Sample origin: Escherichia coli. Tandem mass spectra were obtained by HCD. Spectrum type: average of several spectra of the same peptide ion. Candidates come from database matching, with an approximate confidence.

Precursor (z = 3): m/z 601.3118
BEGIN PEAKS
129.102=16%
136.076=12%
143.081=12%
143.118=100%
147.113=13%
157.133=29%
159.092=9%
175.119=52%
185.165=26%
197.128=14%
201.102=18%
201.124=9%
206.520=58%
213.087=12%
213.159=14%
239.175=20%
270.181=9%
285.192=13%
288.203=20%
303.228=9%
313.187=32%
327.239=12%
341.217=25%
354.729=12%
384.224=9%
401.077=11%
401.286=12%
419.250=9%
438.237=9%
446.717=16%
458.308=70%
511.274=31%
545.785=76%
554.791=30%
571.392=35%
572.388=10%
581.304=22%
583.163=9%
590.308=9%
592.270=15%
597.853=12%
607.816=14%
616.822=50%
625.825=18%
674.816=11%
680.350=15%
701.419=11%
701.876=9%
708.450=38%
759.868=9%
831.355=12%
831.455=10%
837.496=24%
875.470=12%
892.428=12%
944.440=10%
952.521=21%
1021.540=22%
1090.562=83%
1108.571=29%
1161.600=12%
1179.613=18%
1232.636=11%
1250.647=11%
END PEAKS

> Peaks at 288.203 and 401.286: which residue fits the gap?
Observed difference: 113.083. Matching residue: leucine or isoleucine (L/I). Residue mass: 113.084.

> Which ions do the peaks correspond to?
175.119 [y1], 288.203 [y2], 401.286 [y3], 458.308 [y4], 571.392 [y5], 708.450 [y6], 354.729 [y6++], 837.496 [y7], 419.250 [y7++], 952.521 [y8], 674.816 [y12++], 759.868 [y14++], 341.217 [b4], 1021.540 [y9-H3PO4], 511.274 [y9-H3PO4++], 1108.571 [y10-H3PO4], 554.791 [y10-H3PO4++], 1179.613 [y11-H3PO4], 590.308 [y11-H3PO4++], 1250.647 [y12-H3PO4], 625.825 [y12-H3PO4++], 143.118 [a2], 143.081 [int. AA], 313.187 [int. GIAA], 572.388 [y5 M+1]

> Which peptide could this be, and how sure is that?
VAIGIAASS[+79.9663]DEHLGLLR, 95%

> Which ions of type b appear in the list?
b4.

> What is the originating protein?
Multiphosphoryl transfer protein (fruB, P69811), residues 95 to 111.